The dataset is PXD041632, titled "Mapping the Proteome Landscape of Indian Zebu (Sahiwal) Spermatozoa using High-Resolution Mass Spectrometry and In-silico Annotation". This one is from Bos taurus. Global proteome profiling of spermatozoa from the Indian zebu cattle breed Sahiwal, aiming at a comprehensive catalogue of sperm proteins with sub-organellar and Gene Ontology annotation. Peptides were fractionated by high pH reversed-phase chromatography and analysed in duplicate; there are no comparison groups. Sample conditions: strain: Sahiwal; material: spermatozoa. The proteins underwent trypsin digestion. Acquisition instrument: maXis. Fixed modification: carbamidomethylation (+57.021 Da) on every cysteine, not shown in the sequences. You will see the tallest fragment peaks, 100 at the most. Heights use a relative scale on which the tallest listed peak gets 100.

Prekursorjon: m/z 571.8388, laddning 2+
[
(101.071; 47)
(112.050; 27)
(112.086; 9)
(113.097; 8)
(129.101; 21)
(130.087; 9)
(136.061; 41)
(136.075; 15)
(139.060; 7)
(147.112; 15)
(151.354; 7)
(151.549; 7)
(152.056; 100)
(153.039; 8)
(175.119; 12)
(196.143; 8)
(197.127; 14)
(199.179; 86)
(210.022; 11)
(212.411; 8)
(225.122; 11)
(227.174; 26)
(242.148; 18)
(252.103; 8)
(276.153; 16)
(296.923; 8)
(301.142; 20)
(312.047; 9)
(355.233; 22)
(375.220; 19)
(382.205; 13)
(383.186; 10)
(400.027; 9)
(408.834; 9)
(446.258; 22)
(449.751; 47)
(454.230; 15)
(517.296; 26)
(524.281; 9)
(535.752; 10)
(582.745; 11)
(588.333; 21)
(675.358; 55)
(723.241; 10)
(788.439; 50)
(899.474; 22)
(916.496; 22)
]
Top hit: LLQLSAAAVEK
Conf.: almost certain
Mods: none
Monoisotopic mass: 1141.6707 Da
Bonds covered: 9 of 10
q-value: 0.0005
From protein: A-kinase anchor protein 3 (AKAP3, O77797)
Position in protein: 808-818
Organism: Bos taurus
Order not shown by the fragments: none
Assigned peaks:
147.112 → y1 +K
276.153 → y2 +E
375.220 → y3 +V
446.258 → y4 +A
517.296 → y5 +A
588.333 → y6 +A
675.358 → y7 +S
788.439 → y8 +L
916.496 → y9 +Q
227.174 → b2 +LL
355.233 → b3 +Q
129.101 → y1-H2O
130.087 → y1-NH3
899.474 → y9-NH3
449.751 → y9-H2O++
199.179 → a2
242.148 → LQ internal
101.071 → immonium Q